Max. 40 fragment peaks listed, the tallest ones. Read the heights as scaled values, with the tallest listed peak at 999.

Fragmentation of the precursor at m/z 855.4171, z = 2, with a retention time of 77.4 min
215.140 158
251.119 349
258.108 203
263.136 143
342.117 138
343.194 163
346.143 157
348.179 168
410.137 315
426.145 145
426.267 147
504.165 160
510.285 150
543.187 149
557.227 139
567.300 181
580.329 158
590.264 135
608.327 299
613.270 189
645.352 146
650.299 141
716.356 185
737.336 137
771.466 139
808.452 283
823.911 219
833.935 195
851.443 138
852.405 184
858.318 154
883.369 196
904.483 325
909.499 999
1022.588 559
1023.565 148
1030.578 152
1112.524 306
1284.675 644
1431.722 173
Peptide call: MFM[Oxidation]DFLTSLSIFGGK 90%
Modifications: oxidation on M3
Chemical formula: C79H120N16O22S2
Error: -0.5 ppm
Intensity explained: 44%
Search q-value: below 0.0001
Order not fixed by the main ion series: M1-F2, D4-F5, S8-L9, S10-K15
Identified fragments: a2 at 251.119; internal FM[Oxidation]D at 410.137; b3 at 426.145; y6 at 608.327; y13²⁺ at 716.356; y8 at 808.452; y9 at 909.499; y10 at 1022.588; y12 at 1284.675; y13 at 1431.722

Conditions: The material is from Arabidopsis thaliana. Sample conditions: extract: IgG bead affinity purification, in-gel tryptic digest. Protease for the digest: trypsin. Recorded on maXis.